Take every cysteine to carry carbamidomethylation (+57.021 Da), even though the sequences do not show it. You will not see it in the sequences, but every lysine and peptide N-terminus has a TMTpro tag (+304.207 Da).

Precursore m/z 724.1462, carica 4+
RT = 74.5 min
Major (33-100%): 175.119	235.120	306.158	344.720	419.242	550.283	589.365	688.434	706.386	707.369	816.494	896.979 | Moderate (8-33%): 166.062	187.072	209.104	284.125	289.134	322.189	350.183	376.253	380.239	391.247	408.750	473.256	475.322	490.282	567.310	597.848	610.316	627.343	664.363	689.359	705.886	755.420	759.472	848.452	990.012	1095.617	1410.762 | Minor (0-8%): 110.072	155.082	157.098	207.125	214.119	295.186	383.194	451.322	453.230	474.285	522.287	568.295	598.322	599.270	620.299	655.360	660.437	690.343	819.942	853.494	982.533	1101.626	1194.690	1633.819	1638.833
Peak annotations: 175.12 y1 +R | 853.49 y4 +MKD | 982.53 y5 +E | 1095.62 y6 +I | 1194.69 y7 +V | 597.85 y7^2+ | 655.36 y8^2+ +D | 1410.76 y9 +T | 705.89 y9^2+ | 755.42 y10^2+ +V | 819.94 y11^2+ +E | 848.45 y12^2+ +G | 896.98 y13^2+ +P | 598.32 y13^3+ | 990.01 y15^2+ +GE | 376.25 b1 +A | 475.32 b2 +V | 589.37 b3 +N | 688.43 b4 +V | 759.47 b5 +A | 816.49 b6 +G | 1101.63 b9 +VGE | 660.44 a4 | 155.08 internal PG | 157.10 internal GV | 187.07 internal GE | 214.12 internal VN | 284.13 internal GEP | 383.19 internal VGEP | 599.27 internal PGEVTD
Sequence: AVNVAGVGEPGEVTDVIEMKDR - secure
Monoisotopic mass: 2892.5512 Da | Bonds covered: 18 of 21 | Protein match: Titin (Ttn, A2ASS6) | Residues: 18286-18307 | Order taken from the database: G8-E9, M19-D21

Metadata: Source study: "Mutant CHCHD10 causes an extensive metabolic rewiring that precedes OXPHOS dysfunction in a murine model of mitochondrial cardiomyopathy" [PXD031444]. The sample derives from Mus musculus. The sample: material: heart. Peptides were generated by digestion with trypsin. MS instrument: Orbitrap Fusion Lumos | fragmentation: HCD.